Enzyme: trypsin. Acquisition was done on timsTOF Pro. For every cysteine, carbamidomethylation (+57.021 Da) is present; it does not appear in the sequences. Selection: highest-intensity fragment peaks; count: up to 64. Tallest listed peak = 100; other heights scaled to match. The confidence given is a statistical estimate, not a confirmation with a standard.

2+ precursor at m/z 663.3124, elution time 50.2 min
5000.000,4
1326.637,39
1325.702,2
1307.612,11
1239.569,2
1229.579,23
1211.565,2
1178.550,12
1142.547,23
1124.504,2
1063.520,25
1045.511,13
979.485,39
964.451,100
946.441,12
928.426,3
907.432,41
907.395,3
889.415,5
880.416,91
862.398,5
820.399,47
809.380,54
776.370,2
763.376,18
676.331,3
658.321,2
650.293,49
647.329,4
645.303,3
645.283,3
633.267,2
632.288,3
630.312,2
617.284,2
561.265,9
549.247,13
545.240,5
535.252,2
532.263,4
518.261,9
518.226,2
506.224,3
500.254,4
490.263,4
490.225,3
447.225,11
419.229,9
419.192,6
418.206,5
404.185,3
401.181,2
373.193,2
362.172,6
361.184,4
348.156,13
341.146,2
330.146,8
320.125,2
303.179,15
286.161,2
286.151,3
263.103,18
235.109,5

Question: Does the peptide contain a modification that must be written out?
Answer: Modifications to report: none.

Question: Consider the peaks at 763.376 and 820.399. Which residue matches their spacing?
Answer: The gap equals 57.023 and corresponds to glycine (G), which has a residue mass of 57.021.

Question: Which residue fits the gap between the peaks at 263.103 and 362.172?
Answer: They sit 99.069 apart, and that matches valine (V) (residue mass 99.068).

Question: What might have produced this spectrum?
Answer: FDVGSGLTMDQR (confidence 0.99)

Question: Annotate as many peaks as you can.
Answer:
964.451	y(9)
650.293	y(5)
820.399	y(7)
907.432	y(8)
1063.520	y(10)
263.103	b(2)
763.376	y(6)
303.179	y(2)
549.247	y(4)
1045.511	y(10)-H2O
1178.550	y(11)
946.441	y(9)-H2O
362.172	b(3)
419.192	b(4)
418.206	y(3)
235.109	a(2)
889.415	y(8)-H2O
545.240	b(6)-H2O
532.263	y(10) 2+
506.224	b(5)
632.288	y(5)-H2O
676.331	b(7)
286.151	y(2)-NH3
633.267	y(5)-NH3
401.181	b(4)-H2O
658.321	b(7)-H2O

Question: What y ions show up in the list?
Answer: y2, y3, y4, y5, y6, y7, y8, y9, y10 and y11.

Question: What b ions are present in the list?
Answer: b2, b3, b4, b5 and b7.

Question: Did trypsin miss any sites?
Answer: Count: 0.